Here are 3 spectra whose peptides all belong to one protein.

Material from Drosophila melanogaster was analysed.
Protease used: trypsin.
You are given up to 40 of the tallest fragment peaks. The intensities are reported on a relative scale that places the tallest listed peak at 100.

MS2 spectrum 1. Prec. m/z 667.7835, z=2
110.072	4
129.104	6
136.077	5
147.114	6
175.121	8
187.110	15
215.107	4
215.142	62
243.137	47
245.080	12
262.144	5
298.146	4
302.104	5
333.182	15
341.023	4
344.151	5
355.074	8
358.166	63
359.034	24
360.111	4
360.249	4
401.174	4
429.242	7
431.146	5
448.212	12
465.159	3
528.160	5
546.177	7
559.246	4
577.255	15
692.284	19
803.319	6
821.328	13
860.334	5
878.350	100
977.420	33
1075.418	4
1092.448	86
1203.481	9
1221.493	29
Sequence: IEDVGEDEDADK
Estimated confidence: 99%
Assigned peaks:
129.104 → y1-H2O
147.114 → y1
187.110 → int. DV-CO
215.107 → int. DV
215.142 → a2
243.137 → b2
245.080 → int. ED
262.144 → y2
302.104 → int. GED
333.182 → y3
344.151 → int. EDV
358.166 → b3
360.111 → int. DED
401.174 → int. EDVG
431.146 → int. GEDE
448.212 → y4
559.246 → y5-H2O
577.255 → y5
692.284 → y6
803.319 → y7-H2O
821.328 → y7
860.334 → y8-H2O
878.350 → y8
977.420 → y9
1075.418 → y10-NH3
1092.448 → y10
1203.481 → y11-H2O
1221.493 → y11

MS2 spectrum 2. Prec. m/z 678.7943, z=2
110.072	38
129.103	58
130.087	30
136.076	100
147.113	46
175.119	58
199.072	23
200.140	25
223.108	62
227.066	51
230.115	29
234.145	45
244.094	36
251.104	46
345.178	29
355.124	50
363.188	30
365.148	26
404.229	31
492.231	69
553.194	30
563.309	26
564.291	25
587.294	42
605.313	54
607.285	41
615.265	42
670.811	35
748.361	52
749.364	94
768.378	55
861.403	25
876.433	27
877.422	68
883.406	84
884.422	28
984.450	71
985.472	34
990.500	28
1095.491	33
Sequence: EDQTDYLEESK
Estimated confidence: 99%
Assigned peaks:
129.103 → y1-H2O
130.087 → y1-NH3
136.076 → imm(Y)
147.113 → y1
227.066 → b2-H2O
230.115 → int. QT
234.145 → y2
244.094 → int. DQ
345.178 → y3-H2O
355.124 → b3-H2O
363.188 → y3
492.231 → y4
605.313 → y5
768.378 → y6
883.406 → y7
984.450 → y8
1095.491 → y9-NH3

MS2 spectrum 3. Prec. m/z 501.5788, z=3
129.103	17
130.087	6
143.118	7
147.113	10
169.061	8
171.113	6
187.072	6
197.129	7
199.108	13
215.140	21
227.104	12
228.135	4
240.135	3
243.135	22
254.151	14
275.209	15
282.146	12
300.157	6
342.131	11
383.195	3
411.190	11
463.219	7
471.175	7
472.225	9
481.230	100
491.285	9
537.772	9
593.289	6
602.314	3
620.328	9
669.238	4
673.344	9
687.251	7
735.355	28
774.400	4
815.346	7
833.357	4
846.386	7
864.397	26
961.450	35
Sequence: EGLELPEDESEKK
Estimated confidence: 99%
Assigned peaks:
129.103 → y1-H2O
130.087 → y1-NH3
143.118 → int. GL-CO
147.113 → y1
169.061 → b2-H2O
171.113 → int. GL
187.072 → b2
199.108 → int. PE-CO
215.140 → int. LE-CO
227.104 → int. PE
243.135 → int. LE
275.209 → y2
282.146 → b3-H2O
300.157 → b3
342.131 → int. PED
411.190 → b4-H2O
471.175 → int. PEDE
472.225 → y8-H2O 2+
481.230 → y8 2+
491.285 → y4
537.772 → y9 2+
593.289 → y10-H2O 2+
602.314 → y5-H2O
620.328 → y5
687.251 → int. PEDESE
735.355 → y6
846.386 → y7-H2O
864.397 → y7
961.450 → y8

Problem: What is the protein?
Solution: Heat shock protein 83 (Hsp83, P02828).

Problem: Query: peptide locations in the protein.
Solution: EDQTDYLEESK (180-190), IEDVGEDEDADK (243-254), EGLELPEDESEKK (532-544).

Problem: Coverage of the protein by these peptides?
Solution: Sequence coverage is 5% (36 of 717 residues).